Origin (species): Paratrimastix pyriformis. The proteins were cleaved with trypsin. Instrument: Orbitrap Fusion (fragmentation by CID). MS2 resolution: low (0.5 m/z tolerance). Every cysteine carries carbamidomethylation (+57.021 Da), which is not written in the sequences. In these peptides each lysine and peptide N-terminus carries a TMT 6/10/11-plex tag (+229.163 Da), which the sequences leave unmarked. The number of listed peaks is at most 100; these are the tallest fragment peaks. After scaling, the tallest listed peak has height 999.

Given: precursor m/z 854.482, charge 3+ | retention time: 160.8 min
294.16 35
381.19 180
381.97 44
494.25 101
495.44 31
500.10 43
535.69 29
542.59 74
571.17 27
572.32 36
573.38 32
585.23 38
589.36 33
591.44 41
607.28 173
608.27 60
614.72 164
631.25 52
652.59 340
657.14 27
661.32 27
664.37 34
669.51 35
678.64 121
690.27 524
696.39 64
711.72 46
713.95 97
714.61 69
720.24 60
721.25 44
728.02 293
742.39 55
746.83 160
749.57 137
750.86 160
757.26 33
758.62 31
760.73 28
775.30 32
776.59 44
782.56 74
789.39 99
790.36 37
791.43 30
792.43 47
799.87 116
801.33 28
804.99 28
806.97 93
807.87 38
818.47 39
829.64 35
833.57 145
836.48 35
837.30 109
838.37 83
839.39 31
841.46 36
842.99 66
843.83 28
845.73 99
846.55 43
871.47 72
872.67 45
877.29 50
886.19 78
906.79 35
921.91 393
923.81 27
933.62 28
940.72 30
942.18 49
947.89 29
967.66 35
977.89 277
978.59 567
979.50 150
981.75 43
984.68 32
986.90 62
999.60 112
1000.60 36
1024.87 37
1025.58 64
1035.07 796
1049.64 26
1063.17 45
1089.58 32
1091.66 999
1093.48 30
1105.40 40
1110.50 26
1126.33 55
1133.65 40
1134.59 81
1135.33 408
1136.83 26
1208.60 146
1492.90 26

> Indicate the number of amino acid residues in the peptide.
It contains 21 residues.

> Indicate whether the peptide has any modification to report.
Yes, record oxidation on M20.

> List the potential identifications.
SKPEGIATLAADSAAILLSM[+15.9949]Q (secure)

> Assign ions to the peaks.
mz,ion
294.16,y2
381.19,y3
494.25,y4
607.28,y5
720.24,y6
678.64,b9^2
713.95,b10^2
749.57,b11^2
806.97,b12^2
886.19,b14^2
921.91,b15^2
977.89,b16^2
1035.07,b17^2
1134.59,b19^2
1208.60,b20^2
495.44,y4 13C
608.27,y5 13C

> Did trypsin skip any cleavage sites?
Zero.

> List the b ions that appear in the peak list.
b9, b10, b11, b12, b14, b15, b16, b17, b19 and b20.